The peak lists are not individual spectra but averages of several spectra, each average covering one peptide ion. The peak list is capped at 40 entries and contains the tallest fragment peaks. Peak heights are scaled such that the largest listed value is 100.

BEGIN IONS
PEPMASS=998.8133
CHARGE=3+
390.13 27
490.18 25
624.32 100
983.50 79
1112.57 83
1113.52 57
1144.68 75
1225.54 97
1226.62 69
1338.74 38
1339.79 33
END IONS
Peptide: ATNGDTFLGGEDFDN[+0.9840]TLLEFLVSDFKK (35%) / ATN[+0.9840]GDTFLGGEDFDNTLLEFLVSDFKK (25%)
Too few site-determining ions to place the modification firmly.
Fragment assignments, assuming the first: 624.32 y5, 983.50 y8, 1112.57 y9, 1225.54 y10, 1338.74 y11, 1144.68 y20^2+, 1113.52 y9 13C, 1226.62 y10 13C, 1339.79 y11 13C

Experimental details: The sample was sourced from Zea mays. Frag. method: HCD. Expect fragment mass errors of up to 0.5 m/z.